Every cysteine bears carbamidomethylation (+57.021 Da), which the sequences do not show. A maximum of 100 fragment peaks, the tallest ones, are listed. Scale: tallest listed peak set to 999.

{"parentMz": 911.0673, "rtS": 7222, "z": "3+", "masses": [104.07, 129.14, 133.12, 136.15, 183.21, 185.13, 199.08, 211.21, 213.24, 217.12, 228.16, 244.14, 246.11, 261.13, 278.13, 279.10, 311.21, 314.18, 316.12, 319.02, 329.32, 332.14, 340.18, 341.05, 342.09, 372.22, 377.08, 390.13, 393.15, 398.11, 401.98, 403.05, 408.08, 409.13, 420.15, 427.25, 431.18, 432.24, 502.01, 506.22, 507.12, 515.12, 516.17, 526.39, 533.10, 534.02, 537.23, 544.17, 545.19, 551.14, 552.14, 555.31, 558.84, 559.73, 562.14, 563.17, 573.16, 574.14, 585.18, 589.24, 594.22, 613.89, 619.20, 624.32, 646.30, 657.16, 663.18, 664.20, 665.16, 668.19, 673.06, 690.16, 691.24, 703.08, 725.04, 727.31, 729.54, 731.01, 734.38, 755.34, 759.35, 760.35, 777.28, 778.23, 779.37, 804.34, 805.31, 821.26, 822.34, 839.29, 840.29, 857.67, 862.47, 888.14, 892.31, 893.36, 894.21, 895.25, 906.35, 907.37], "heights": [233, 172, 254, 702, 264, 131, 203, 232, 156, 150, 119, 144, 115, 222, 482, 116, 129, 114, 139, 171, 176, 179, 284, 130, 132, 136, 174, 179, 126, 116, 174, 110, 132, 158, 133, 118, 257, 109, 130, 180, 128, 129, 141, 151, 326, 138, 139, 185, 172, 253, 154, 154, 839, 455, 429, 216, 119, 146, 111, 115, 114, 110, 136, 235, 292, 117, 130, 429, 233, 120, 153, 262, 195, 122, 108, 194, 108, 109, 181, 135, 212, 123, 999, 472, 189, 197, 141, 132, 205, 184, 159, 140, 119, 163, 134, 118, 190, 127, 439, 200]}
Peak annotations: {"261.13": "y(2)+", "390.13": "y(3)+", "562.14": "y(5)+", "690.16": "y(6)+", "906.35": "y(8)+", "558.84": "y(10)++", "319.02": "b(3)+", "420.15": "b(4)+", "551.14": "b(5)+", "664.20": "b(6)+", "892.31": "b(8)+", "544.17": "y(5)-H2O+", "533.10": "b(5)-H2O+", "777.28": "y(7)+ or b(7)+", "104.07": "Imm-M", "136.15": "Imm-Y", "534.02": "b(5)-H2O+ isotope", "665.16": "b(6)+ isotope", "907.37": "y(8)+ isotope"}
What it could be:
1. SACTMLLDSEVYNMPLESQGDENK | confident
Chemical formula: C112H179N29O44S3
Error: -0.8 ppm
Intensity explained: 33%
Backbone bonds with an ion: 11 of 23
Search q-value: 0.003
Measured neutral mass: 2730.180 Da
Order not fixed by the main ion series: S1-C3, L7-D8, S9-M14, P15-L16, E17-S18, G20-D21, N23-K24

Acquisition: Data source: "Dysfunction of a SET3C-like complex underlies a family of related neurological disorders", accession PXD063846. organism=Mus musculus. Conditions of this sample: material: cells; treatment: bait: wild-type EGFP-ANKRD11. Peptides were generated by digestion with trypsin. Fragmentation used: HCD. The fragment scans are low resolution (about ±0.5 m/z).